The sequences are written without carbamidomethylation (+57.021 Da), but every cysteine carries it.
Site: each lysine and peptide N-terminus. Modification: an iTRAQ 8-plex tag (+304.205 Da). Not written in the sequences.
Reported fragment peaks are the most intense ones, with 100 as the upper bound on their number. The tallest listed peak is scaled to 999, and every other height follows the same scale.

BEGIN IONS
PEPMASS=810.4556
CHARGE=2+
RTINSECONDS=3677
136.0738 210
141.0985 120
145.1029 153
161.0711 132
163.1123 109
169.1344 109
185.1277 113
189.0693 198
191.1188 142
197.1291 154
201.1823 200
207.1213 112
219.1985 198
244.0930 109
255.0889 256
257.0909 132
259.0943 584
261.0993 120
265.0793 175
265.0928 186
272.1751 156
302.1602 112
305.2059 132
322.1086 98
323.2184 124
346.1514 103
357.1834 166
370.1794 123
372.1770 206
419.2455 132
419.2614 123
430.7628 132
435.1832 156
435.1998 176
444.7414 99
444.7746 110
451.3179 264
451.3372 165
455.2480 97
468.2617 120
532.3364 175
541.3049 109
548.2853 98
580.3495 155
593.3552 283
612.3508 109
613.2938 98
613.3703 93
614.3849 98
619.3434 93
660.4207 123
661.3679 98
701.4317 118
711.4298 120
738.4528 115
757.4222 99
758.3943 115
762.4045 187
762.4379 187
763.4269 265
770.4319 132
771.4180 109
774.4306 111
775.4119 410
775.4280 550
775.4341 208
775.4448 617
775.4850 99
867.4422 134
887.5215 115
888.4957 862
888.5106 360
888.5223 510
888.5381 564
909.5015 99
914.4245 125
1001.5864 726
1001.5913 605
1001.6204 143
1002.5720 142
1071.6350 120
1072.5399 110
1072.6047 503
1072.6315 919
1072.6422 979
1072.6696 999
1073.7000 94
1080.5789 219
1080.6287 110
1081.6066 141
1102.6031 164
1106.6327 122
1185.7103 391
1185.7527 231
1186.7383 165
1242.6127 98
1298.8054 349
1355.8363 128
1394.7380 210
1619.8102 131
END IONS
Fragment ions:
y3 +GMD	322.11
y4 +L	435.18
y5 +I	548.29
b1 +N	419.26
b2 +L	532.34
b4 +QD	775.43
b5 +I	888.51
b6 +I	1001.59
b7 +A	1072.63
b8 +I	1185.71
b9 +L	1298.81
b10 +G	1355.84
b4-H2O	757.42
b4-NH3	758.39
Sequence: NLQDIIAILGMD, 99%
Monoisotopic mass: 1618.8907 Da
Bond coverage: 9 of 11
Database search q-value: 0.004
Measured neutral mass: 1618.897 Da
Order not shown by the fragments: Q3-D4, M11-D12

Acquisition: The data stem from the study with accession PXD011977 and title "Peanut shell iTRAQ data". Sample species: Arachis hypogaea. Recorded for this sample: run type: fraction series; material: shell; extract: high-pH reversed-phase peptide fraction; itraq channels: mixed treatment conditions. Cleavage enzyme: trypsin. Recorded on TripleTOF 5600.